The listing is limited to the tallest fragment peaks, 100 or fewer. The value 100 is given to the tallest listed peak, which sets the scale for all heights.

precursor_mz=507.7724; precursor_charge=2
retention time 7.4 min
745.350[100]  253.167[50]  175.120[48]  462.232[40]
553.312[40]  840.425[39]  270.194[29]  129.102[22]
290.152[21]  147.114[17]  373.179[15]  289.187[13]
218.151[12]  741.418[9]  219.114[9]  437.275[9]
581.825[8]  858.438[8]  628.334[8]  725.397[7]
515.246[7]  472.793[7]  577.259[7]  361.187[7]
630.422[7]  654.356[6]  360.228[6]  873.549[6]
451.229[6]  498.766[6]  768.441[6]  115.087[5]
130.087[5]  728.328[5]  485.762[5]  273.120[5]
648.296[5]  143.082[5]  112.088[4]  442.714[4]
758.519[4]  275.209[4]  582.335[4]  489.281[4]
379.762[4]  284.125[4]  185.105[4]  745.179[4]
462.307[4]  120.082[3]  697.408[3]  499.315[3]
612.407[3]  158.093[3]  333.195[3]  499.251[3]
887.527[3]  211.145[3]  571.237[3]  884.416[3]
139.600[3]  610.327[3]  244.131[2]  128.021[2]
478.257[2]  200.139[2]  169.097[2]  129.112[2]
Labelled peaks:
175.120: y1
361.187: y3
462.232: y4
577.259: y5
648.296: y6
745.350: y7
373.179: y7^2
451.229: y8^2
270.194: b2
553.312: b5
654.356: b6
725.397: b7
840.425: b8
158.093: y1-NH3
273.120: y2-NH3
728.328: y7-NH3
442.714: y8-NH3^2
253.167: b2-NH3
498.766: prec-H2O^2
169.097: internal PA
284.125: internal PAD
571.237: internal PADTAD
112.088: immonium R-NH3
129.112: immonium R
Best match: LRPADTADR (prob. 0.99)
Modifications: none
Formula: C41H71N15O15
Calculated mass: 1013.5254 Da
Precursor mass error: +4.8 ppm
Intensity explained: 62%
Backbone bonds with an ion: 8 of 8
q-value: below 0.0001
Protein: MTH1175-like domain family protein (DVU_2108, Q72A89)
Protein positions: 107-115
Neutral mass: 1013.530 Da
Order not fixed by the main ion series: none
Likely co-fragmented peptide: AADKEILKK (2+), giving b2 143.082, y1 147.114, y2 275.209, b5 515.246, b6 628.334, y5 630.422, b7 741.418, y6 758.519, y7 873.549

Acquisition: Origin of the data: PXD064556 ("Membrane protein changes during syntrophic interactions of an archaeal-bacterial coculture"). Species listed for the study: Nitratidesulfovibrio vulgaris str. Hildenborough and Methanococcus maripaludis S2. Recorded for this sample: material: whole cells; medium: CCMA medium, anaerobic, 37 °C; time: stationary phase. Enzyme used for proteolysis: trypsin. The peptide ions were fragmented by HCD; the mass spectrometer was Orbitrap Exploris 480.